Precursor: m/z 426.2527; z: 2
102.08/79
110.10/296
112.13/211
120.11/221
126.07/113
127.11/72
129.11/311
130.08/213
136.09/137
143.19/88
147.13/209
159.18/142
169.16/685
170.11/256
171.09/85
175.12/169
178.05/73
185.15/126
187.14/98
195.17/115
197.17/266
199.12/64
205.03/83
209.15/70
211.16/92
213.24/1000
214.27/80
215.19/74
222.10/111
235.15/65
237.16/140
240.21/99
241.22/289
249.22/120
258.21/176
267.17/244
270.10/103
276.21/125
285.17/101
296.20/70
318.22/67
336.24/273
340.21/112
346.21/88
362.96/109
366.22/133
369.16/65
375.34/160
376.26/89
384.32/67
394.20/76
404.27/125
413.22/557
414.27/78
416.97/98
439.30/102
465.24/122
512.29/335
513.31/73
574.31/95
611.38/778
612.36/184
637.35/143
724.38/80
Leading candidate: [+26.0157]-TLVVHEK
Probability: 85%
Competing matches: other [15%]
Modifications: an acetaldehyde adduct on the N-terminus
Theoretical neutral mass: 850.4913 Da
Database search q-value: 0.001
From protein: Superoxide dismutase [Cu-Zn] (SOD1, P00441)
Taxon: Homo sapiens
Labelled peaks: y1 147.13, y2 276.21, y3 413.22, y4 512.29, y5 611.38, y6 724.38, y6 2+ 362.96, b2 241.22, b3 340.21, b4 439.30, y1-H2O 129.11, y2-H2O 258.21, a2 213.24, imm. H 110.10, y3 isotope 414.27, y4 isotope 513.31, y5 isotope 612.36

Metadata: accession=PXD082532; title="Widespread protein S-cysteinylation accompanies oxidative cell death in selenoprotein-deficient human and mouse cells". Species listed for the study: Homo sapiens and Mus musculus. In situ TCA precipitation, lysis with NEM thiol blocking, acetone re-precipitation, in-gel trypsin digestion; C18 nanoLC 130-min gradient, Orbitrap Fusion Lumos with FAIMS (-40/-55/-70 V), DDA with HCD and ion-trap MS2. Experimental condition: extract: in-gel tryptic digest. Digestion of the proteins employed trypsin. Spectra from Orbitrap Fusion Lumos, fragmentation method HCD. Fragment tolerance: 0.5 m/z.